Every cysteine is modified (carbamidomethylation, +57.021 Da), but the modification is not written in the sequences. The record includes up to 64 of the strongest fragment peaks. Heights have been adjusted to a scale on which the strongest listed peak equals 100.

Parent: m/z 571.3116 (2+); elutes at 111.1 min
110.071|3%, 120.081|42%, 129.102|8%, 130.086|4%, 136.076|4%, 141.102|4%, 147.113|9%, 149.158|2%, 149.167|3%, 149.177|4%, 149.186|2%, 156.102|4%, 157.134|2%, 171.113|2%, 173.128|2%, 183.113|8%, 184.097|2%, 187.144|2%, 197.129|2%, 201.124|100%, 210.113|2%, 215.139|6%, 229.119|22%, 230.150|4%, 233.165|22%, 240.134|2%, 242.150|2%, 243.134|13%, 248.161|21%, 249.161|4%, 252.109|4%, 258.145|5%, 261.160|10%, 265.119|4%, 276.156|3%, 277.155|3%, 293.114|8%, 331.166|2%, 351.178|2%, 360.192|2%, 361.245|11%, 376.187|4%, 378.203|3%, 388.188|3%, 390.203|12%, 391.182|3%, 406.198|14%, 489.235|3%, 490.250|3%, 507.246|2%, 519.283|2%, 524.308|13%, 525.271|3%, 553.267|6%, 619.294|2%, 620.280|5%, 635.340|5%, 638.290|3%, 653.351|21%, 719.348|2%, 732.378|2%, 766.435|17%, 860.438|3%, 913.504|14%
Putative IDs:
1. DLFIEYLTK | secure
Mods: none | Molecular formula: C55H84N10O16 | Theoretical neutral mass: 1140.6067 Da | Matched intensity: 82% | From protein: TetR family transcriptional regulator (HMPREF0397_0081, D5RA46) | Neutral mass: 1140.609 Da | Order taken from the database: D1-L2
Peak annotations: 201.124 is a2, 120.081 is imm F, 229.119 is b2, 233.165 is internal LF-CO, 653.351 is y5, 248.161 is y2, 766.435 is y6, 406.198 is internal IEY, 913.504 is y7, 524.308 is y4, 243.134 is internal IE, 390.203 is internal FIE, 361.245 is y3, 261.160 is internal LF, 147.113 is y1, 293.114 is internal EY, 129.102 is y1-H2O, 215.139 is internal LT, 553.267 is internal FIEY, 635.340 is y5-H2O, 376.187 is b3, 136.076 is imm Y, 265.119 is internal EY-CO, 230.150 is y2-H2O, 130.086 is y1-NH3, 249.161 is internal YL-CO, 277.155 is internal YL, 388.188 is internal IEY-H2O, 378.203 is internal YLT, 507.246 is internal EYLT, 360.192 is internal YLT-H2O, 519.283 is internal IEYL, 197.129 is internal LT-H2O, 187.144 is internal LT-CO

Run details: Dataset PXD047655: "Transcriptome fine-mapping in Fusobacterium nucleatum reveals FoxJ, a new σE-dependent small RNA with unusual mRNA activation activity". The sample originates from Fusobacterium nucleatum subsp. nucleatum ATCC 23726. Sample conditions: strain: ATCC 23726; material: cells; genome: NZ_CP028109.1. Cleavage enzyme: trypsin. Fragmentation by HCD; spectra measured on Orbitrap Fusion.